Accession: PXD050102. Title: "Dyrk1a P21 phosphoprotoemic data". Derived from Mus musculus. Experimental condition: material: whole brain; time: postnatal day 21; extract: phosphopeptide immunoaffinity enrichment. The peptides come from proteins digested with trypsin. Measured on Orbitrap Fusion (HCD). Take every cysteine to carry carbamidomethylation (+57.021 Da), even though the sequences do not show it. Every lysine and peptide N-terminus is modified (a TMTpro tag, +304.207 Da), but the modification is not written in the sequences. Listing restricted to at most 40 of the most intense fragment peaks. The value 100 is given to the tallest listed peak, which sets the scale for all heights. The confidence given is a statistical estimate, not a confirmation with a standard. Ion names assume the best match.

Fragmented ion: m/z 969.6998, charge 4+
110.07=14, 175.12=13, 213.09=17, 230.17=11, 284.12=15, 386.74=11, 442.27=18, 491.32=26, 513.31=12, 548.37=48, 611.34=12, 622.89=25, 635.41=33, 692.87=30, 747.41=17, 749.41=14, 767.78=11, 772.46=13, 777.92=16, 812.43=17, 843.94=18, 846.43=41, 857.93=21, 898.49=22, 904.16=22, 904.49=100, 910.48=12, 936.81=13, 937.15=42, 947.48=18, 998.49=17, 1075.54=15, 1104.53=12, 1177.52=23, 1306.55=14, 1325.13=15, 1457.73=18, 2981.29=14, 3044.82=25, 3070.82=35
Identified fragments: 110.07 imm(H); 175.12 y1; 491.32 b3^2+; 622.89 b6-98^2+; 1177.52 y11; 1306.55 y12
Proposed sequence: LMKPPS(+79.97)PEHQS(+79.97)PDTQQEGGEEEEAMVAR, probability 0.55 / LMKPPS(+79.97)PEHQSPDT(+79.97)QQEGGEEEEAMVAR, probability 0.05
The doubt is over which residue is modified.
Measured neutral mass: 3874.770 Da